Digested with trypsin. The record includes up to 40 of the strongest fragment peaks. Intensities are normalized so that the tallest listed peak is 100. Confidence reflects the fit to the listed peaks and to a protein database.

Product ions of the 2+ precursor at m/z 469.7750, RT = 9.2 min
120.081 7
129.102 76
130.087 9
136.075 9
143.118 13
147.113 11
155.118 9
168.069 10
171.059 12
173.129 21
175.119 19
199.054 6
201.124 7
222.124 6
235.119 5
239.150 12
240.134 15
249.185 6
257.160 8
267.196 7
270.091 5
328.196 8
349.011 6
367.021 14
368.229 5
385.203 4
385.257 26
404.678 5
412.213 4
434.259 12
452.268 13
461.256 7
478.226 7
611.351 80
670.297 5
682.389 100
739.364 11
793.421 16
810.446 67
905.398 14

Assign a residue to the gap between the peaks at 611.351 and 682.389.
Gap 71.038: alanine (A), residue mass 71.037.

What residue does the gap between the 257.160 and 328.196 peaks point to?
The peaks are 71.036 apart, matching alanine (A) with residue mass 71.037.

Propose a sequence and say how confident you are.
KQAPEPLR (prob. 99%)

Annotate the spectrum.
y1 175.119
y3 385.257
y5 611.351
y6 682.389
y7 810.446
b2 257.160
b3 328.196
y3-NH3 368.229
y7-NH3 793.421
b2-H2O 239.150
b2-NH3 240.134
precursor-NH3(2+) 461.256

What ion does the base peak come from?
Identity of m/z 682.389: y6 - the last 6 residues (APEPLR), charge 1+.

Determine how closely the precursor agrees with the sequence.
Theoretical m/z = 469.7745, thus error = +1.0 ppm.

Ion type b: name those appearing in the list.
b2 and b3.

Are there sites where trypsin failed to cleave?
Yes, 1: after K1.